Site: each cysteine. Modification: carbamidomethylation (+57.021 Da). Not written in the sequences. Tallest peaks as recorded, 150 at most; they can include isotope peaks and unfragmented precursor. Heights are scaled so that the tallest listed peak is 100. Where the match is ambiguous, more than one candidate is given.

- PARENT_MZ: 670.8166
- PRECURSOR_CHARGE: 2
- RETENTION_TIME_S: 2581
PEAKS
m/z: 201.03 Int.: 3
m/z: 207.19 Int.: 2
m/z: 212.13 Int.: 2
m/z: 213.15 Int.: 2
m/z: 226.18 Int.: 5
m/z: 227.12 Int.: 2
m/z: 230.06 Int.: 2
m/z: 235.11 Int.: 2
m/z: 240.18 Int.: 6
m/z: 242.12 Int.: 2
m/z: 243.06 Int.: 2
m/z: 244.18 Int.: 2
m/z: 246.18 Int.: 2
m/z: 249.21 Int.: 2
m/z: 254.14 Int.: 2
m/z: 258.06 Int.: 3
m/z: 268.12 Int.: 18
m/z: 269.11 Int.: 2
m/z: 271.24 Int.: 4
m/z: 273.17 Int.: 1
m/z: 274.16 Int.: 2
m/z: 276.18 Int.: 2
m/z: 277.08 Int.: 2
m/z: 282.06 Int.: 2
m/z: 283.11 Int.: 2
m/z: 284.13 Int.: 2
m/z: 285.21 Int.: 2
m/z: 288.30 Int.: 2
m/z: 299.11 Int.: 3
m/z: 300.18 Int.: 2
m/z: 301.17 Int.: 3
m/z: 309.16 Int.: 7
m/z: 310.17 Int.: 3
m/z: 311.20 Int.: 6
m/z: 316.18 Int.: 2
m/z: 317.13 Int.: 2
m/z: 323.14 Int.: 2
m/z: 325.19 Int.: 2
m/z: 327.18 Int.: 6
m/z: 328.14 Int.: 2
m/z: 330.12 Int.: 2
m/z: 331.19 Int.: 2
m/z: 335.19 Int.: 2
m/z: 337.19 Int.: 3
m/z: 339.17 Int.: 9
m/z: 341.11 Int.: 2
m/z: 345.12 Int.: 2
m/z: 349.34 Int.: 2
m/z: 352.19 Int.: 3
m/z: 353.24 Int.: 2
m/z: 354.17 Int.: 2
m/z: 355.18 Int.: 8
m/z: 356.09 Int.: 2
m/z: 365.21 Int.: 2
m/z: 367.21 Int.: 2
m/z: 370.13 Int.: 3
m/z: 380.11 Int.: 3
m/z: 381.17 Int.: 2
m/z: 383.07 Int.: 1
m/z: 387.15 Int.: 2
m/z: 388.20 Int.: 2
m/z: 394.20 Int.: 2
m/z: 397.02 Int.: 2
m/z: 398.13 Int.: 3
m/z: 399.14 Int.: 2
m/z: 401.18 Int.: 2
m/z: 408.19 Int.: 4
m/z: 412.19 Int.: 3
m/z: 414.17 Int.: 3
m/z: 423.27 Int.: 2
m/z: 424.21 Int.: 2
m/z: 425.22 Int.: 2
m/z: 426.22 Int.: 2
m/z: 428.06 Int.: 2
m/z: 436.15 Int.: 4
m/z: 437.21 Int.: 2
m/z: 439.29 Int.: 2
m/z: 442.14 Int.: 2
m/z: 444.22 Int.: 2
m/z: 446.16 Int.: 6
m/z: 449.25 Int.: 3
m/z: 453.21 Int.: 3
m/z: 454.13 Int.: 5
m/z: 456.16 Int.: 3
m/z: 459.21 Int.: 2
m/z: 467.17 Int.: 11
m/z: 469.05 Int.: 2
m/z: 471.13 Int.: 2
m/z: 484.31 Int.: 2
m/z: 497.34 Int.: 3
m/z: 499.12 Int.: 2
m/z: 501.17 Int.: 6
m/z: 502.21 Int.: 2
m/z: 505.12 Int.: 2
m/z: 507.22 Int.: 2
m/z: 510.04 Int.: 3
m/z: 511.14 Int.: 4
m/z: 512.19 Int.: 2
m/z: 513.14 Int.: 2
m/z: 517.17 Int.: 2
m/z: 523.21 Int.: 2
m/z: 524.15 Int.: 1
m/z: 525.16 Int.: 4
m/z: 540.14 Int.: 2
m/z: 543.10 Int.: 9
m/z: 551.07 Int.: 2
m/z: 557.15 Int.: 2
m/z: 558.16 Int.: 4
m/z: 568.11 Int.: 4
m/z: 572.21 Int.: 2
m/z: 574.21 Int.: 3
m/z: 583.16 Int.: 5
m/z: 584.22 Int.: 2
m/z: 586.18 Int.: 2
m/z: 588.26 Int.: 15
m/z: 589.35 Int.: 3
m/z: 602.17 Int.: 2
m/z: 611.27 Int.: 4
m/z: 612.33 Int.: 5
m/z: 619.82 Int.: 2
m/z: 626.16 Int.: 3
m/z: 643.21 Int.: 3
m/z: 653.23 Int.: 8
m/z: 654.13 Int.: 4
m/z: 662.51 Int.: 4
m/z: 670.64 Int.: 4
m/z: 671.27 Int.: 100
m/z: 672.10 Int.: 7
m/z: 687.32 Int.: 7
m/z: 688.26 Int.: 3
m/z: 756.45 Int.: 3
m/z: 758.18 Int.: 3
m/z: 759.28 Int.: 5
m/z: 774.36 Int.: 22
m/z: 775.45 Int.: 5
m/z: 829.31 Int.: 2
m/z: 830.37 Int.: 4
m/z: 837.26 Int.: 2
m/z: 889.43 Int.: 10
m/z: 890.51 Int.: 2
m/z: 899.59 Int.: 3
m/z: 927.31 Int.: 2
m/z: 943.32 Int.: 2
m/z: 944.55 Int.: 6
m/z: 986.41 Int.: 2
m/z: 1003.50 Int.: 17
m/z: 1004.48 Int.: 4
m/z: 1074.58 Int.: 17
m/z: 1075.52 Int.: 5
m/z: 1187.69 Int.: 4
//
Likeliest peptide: [Gln->pyro-Glu]-QGASANAFTSFTR
Estimated probability: 0.90
Alternative assignments: nothing close
Modified residues: cyclisation to pyroglutamate on the N-terminus; Precursor error: +2.2 ppm; Bonds covered: 8 of 12; From protein: Uncharacterized zinc protease YmfH (ymfH, O31766); Species: Bacillus subtilis; Neutral mass: 1339.619 Da
Ions assigned: 309.16 is b4-H2O, 327.18 is b4, 240.18 is b3, 583.16 is b7, 611.27 is y5, 299.11 is a4, 398.13 is b5, 370.13 is a5, 212.13 is a3, 829.31 is y7, 423.27 is y3, 943.32 is y8, 584.22 is b7 isotope, 276.18 is y2

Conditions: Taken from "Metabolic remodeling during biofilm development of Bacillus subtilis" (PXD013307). Taxon: Bacillus subtilis subsp. subtilis NCIB 3610 = ATCC 6051 = DSM 10. Proteolytic enzyme: trypsin. Fragmentation: HCD. The fragment scans are low resolution (about ±0.5 m/z).